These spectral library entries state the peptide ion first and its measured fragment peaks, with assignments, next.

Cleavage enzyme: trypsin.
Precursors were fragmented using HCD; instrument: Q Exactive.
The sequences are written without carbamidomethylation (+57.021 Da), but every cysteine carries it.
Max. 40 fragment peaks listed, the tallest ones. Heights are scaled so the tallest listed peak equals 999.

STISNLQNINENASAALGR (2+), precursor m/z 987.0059
<pre>
175.119 -> 67 y1
189.087 -> 72 b2
202.083 -> 108 internal SN
232.141 -> 345 y2
242.151 -> 59 internal LQ
284.161 -> 204 b3-H2O
297.156 -> 59 internal ISN-H2O
302.171 -> 65 b3
315.167 -> 167 internal ISN
345.225 -> 249 y3
356.193 -> 64 internal NLQ
371.194 -> 70 b4-H2O
389.203 -> 70 b4
416.263 -> 267 y4
467.226 -> 89
468.211 -> 152
485.237 -> 108 b5-H2O
486.223 -> 107 b5-NH3
487.300 -> 164 y5
574.332 -> 281 y6
580.311 -> 67
581.294 -> 93
598.323 -> 85 b6-H2O
599.309 -> 84 b6-NH3
616.332 -> 179 b6
645.370 -> 192 y7
670.349 -> 79
759.413 -> 307 y8
841.409 -> 65 b8-NH3
888.458 -> 197 y9
1002.498 -> 999 y10
1115.586 -> 372 y11
1212.609 -> 116 y12-NH3
1229.627 -> 779 y12
1340.663 -> 224 y13-NH3
1357.689 -> 494 y13
1470.776 -> 190 y14
1584.820 -> 91 y15
1671.859 -> 83 y16
1672.841 -> 84
</pre>
Conf.: 0.99

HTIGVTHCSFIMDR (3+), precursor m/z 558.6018
<pre>
120.081 -> 210 Imm-F
129.103 -> 379
130.087 -> 142
133.043 -> 78 Imm-C(cam)
143.119 -> 108
144.102 -> 76
147.113 -> 312
175.120 -> 273 y1
183.150 -> 83
187.145 -> 80
215.140 -> 82
239.115 -> 200 b2
260.198 -> 541
276.102 -> 75
365.688 -> 117
533.235 -> 106 y8++
534.275 -> 83 y4
552.600 -> 88 precursor-H2O+++
553.283 -> 86
573.318 -> 72
591.328 -> 161 b6-H2O
609.341 -> 86 b6
609.831 -> 169
614.846 -> 154
631.357 -> 98
633.320 -> 89
662.302 -> 74
670.394 -> 86
681.342 -> 117 y5
704.352 -> 76
718.344 -> 76 y12++
718.850 -> 76 y12++ iso1
728.400 -> 98
741.435 -> 79
753.307 -> 89
759.441 -> 99
768.373 -> 303 y6
856.455 -> 999
928.404 -> 355 y7
969.544 -> 159
</pre>
Conf.: 0.99

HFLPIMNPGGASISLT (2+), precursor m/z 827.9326
<pre>
120.081 -> 240 Imm-F
130.065 -> 228
136.076 -> 166
155.082 -> 115
159.091 -> 130
173.128 -> 274
201.123 -> 312
203.121 -> 222
212.103 -> 171 internal PGG
215.139 -> 149 y2-H2O
231.116 -> 146
268.166 -> 109
283.140 -> 165 internal PGGA
285.135 -> 282 b2
302.172 -> 147 y3-H2O
328.186 -> 152
346.143 -> 477
352.161 -> 138
380.208 -> 346 b3-H2O
398.218 -> 284 b3
414.271 -> 999
417.218 -> 143
445.212 -> 177
504.261 -> 108 b9++
513.340 -> 130
532.771 -> 135 b10++
558.299 -> 117
608.355 -> 148 b5
739.398 -> 240 b6
802.433 -> 116 y9
810.414 -> 188
853.439 -> 656 b7
923.498 -> 117
958.007 -> 133
997.568 -> 158
1096.638 -> 161
1135.572 -> 150 b11
1204.593 -> 174 b12-H2O
1222.609 -> 125 b12
1404.713 -> 117 b14-H2O
</pre>
Conf.: 0.99

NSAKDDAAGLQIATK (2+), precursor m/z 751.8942
<pre>
110.072 -> 428
117.066 -> 375
120.081 -> 225
129.103 -> 999 y1-H2O
130.087 -> 275 y1-NH3
136.076 -> 266
147.113 -> 570 y1
169.098 -> 583
170.094 -> 200
173.092 -> 213 internal AT
186.124 -> 850
187.108 -> 217
188.104 -> 635
195.088 -> 202
204.088 -> 313
216.098 -> 229
242.151 -> 285 internal LQ
245.114 -> 577
248.162 -> 659 y2
301.188 -> 208 y3-H2O
319.198 -> 889 y3
432.283 -> 521 y4
516.239 -> 310 b5
560.346 -> 258 y5
631.270 -> 418 b6
644.346 -> 691
644.856 -> 430
723.907 -> 355
730.445 -> 449 y7
743.384 -> 269 precursor-NH3++
801.486 -> 353 y8
830.367 -> 521 b9
856.406 -> 230
872.519 -> 323 y9
943.449 -> 389 b10
987.567 -> 204
988.552 -> 249
1071.490 -> 273
1102.568 -> 755 y11
1287.678 -> 378
</pre>
Conf.: 0.99